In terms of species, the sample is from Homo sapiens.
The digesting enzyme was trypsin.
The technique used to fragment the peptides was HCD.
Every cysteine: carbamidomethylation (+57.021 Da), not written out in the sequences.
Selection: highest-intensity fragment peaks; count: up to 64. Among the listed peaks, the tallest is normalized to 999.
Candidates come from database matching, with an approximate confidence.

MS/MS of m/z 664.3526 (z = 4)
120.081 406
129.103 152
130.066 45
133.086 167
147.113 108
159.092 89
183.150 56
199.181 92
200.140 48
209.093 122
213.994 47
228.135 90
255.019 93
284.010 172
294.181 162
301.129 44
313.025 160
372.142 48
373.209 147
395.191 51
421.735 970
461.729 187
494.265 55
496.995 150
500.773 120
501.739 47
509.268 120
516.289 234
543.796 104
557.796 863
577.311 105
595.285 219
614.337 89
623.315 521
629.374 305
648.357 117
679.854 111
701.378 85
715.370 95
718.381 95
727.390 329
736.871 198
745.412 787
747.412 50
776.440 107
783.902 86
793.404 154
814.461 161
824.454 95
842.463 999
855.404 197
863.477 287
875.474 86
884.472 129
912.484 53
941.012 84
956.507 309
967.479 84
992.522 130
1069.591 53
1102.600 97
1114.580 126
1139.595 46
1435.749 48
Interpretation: EPLPPIQQHIWNMLNPPAEVTTK with an M+1 precursor
Certainty: 0.90
Alternatives: none close
Mods: none
Theoretical neutral mass: 2652.3734 Da
Matched intensity: 42%
Backbone bonds with an ion: 7 of 22
Protein: X-ray repair cross-complementing protein 5 (XRCC5, P13010)
Location: 503-525
Organism: Homo sapiens
Peak labels:
120.081 406 (unknown)
129.103 152 (y1-H2O)
130.066 45 (unknown)
133.086 167 (unknown)
147.113 108 (y1)
159.092 89 (W immonium)
183.150 56 (unknown)
199.181 92 (unknown)
200.140 48 (int(LN-CO))
209.093 122 (b2-H2O)
213.994 47 (unknown)
228.135 90 (int(LN))
255.019 93 (unknown)
284.010 172 (unknown)
294.181 162 (unknown)
301.129 44 (int(WN))
313.025 160 (unknown)
372.142 48 (unknown)
373.209 147 (y7²⁺)
395.191 51 (int(PPAE))
421.735 970 (y8²⁺)
461.729 187 (unknown)
494.265 55 (int(PPAEV))
496.995 150 (unknown)
500.773 120 (unknown)
501.739 47 (unknown)
509.268 120 (unknown)
516.289 234 (unknown)
543.796 104 (unknown)
557.796 863 (unknown)
577.311 105 (unknown)
595.285 219 (unknown)
614.337 89 (unknown)
623.315 521 (unknown)
629.374 305 (unknown)
648.357 117 (y6)
679.854 111 (unknown)
701.378 85 (int(PPIQQH))
715.370 95 (unknown)
718.381 95 (b12-H2O²⁺)
727.390 329 (b12²⁺)
736.871 198 (unknown)
745.412 787 (y7)
747.412 50 (unknown)
776.440 107 (unknown)
783.902 86 (b13-H2O²⁺)
793.404 154 (unknown)
814.461 161 (unknown)
824.454 95 (y8-H2O)
842.463 999 (y8)
855.404 197 (unknown)
863.477 287 (unknown)
875.474 86 (unknown)
884.472 129 (unknown)
912.484 53 (unknown)
941.012 84 (unknown)
956.507 309 (y9)
967.479 84 (unknown)
992.522 130 (unknown)
1069.591 53 (y10)
1102.600 97 (unknown)
1114.580 126 (unknown)
1139.595 46 (unknown)
1435.749 48 (b12-H2O)